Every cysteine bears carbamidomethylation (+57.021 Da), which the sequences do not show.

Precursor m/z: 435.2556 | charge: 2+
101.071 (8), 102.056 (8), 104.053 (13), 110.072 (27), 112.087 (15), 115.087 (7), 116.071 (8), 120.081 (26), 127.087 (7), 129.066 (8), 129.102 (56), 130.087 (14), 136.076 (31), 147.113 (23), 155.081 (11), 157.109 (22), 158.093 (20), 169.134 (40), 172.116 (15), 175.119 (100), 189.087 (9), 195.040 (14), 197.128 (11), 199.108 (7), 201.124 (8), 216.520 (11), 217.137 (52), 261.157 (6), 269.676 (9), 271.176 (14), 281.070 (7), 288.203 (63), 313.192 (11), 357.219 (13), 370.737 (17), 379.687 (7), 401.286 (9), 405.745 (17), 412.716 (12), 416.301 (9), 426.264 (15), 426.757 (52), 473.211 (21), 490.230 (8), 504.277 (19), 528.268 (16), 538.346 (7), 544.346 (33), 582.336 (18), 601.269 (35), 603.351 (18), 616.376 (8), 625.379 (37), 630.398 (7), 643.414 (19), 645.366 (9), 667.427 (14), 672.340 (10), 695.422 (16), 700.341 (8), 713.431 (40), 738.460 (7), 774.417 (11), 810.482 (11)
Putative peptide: MISHIIR
Chance of being right: 0.99
Molecular formula: C38H68N12O9S; Mass error: +1.6 ppm; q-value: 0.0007; Residues the ladder does not order: none
Fragment ions: y1 = 175.119, y2 = 288.203, y3 = 401.286, y4 = 538.346, y4²⁺ = 269.676, y5 = 625.379, y5²⁺ = 313.192, y6 = 738.460, y1-H2O = 157.109, y1-NH3 = 158.093, y2-NH3 = 271.176, a2 = 217.137, immonium M = 104.053, immonium H = 110.072, immonium R-NH3 = 112.087
Likely also present: SRNDQVVTDLR [z=3] - b4 = 473.211, y4 = 504.277, b5 = 601.269, b6 = 700.341

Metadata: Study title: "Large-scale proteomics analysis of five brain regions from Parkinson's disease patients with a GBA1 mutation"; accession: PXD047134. Sample source (organism): Homo sapiens. Non-targeted proteomics of post-mortem brain tissue from Parkinson's disease patients with a GBA1 mutation, idiopathic Parkinson's disease patients and matched controls. The study asks how protein levels and pathways differ between these groups across five brain regions. The sample: material: brain tissue; clinical group: idiopathic Parkinson's disease. Proteolysis: trypsin. Note that the data were acquired on Q Exactive HF with HCD fragmentation.